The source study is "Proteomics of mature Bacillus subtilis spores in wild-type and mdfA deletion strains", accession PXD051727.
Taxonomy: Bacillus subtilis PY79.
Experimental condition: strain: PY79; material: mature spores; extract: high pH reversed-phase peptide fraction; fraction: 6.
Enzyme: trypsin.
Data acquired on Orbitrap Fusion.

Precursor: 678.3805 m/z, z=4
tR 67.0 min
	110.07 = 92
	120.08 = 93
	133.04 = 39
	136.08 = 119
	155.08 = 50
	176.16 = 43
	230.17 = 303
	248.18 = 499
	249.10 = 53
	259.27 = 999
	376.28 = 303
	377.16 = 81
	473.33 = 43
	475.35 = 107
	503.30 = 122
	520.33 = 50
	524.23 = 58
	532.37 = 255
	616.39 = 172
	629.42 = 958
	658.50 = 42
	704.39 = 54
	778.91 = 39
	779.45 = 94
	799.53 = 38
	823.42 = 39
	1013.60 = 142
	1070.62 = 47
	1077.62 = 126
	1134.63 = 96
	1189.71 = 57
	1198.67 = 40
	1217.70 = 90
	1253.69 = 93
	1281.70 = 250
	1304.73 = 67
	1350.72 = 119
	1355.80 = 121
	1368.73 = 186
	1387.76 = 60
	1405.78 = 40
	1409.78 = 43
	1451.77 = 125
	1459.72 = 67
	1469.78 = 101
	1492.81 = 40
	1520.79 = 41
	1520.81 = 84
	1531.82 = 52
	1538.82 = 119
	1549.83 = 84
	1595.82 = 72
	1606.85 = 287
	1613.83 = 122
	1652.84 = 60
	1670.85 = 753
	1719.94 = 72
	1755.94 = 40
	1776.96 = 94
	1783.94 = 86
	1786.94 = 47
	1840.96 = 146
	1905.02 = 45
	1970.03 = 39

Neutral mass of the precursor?
The calculation (m/z − 1.00728) × 4 returns 2709.493 Da.

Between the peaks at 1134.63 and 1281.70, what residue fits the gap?
Observed 147.07, residue mass 147.07, matched to phenylalanine (F).

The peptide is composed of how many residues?
It has 21 residues.

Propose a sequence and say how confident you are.
[TMT6plex]-K[TMT6plex]VM[Oxidation]EDGFSTSGGLGAGLPGVK[TMT6plex]
Confidence in the match: 99%
Next best: nothing close

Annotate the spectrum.
376.28	y1
475.35	y2
532.37	y3
629.42	y4
799.53	y6
1134.63	b6
1281.70	b7
1368.73	b8
1469.78	b9
778.91	b10^2
1613.83	b11
1670.85	b12
1783.94	b13
1840.96	b14
1013.60	b5-64
1070.62	b6-64
1217.70	b7-64
1304.73	b8-64
1350.72	b8-18
1405.78	b9-64
1451.77	b9-18
1492.81	b10-64
1549.83	b11-64
1595.82	b11-18
1606.85	b12-64
1652.84	b12-18
1719.94	b13-64
1776.96	b14-64
1905.02	b16-64
658.50	a2
1755.94	a13
155.08	int PG
120.08	imm F
230.17	cleaved tag